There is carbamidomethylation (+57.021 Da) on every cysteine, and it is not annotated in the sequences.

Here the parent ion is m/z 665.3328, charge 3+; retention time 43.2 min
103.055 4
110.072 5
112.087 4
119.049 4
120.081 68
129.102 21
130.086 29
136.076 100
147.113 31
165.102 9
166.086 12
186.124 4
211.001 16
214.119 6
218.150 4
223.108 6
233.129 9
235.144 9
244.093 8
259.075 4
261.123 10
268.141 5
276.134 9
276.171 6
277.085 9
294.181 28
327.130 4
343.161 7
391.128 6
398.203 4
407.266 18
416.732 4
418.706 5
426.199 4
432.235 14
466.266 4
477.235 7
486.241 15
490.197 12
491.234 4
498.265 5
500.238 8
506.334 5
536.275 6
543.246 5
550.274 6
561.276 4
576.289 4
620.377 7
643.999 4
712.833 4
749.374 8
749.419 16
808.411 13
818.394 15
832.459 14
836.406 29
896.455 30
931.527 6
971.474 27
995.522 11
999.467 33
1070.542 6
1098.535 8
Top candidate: FQRPYGSYVM(+15.99)ENVLFK - high, 99%
Mods: oxidation on M10; Chemical formula: C93H136N22O25S; Theoretical neutral mass: 1992.9768 Da; Precursor mass error: -0.1 ppm; Share of listed intensity explained: 83%; Backbone bonds with an ion: 12 of 15; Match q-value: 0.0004; Protein's organism: Escherichia coli; Stretches of unproven order: F1-Q2, P4-G6
Ions assigned:
112.09	immonium R-NH3
120.08	immonium F
129.10	y1-H2O
130.09	y1-NH3
136.08	immonium Y
147.11	y1
186.12	int NV-CO
214.12	int NV
233.13	int PY-CO
244.09	int EN
259.08	int M(+15.99)E-H2O
261.12	int PY
276.13	b2
276.17	y2-H2O
277.09	int M(+15.99)E
294.18	y2
343.16	int ENV
391.13	int M(+15.99)EN
407.27	y3
418.71	b7++
432.24	b3
466.27	y8-CH4SO++
490.20	int VM(+15.99)EN
491.23	b8-H2O++
498.27	y8++
500.24	b8++
506.33	y4
620.38	y5
644.00	precursor-CH4SO+++
749.37	b6
749.42	y6
808.41	a7
818.39	b7-H2O
832.46	y7-CH4SO
836.41	b7
896.46	y7
931.53	y8-CH4SO
971.47	a8
995.52	y8
999.47	b8
1070.54	a9
1098.54	b9

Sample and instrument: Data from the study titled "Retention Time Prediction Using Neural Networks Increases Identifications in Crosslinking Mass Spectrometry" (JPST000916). Sample: Escherichia coli. Digested with trypsin. Spectra from Q Exactive.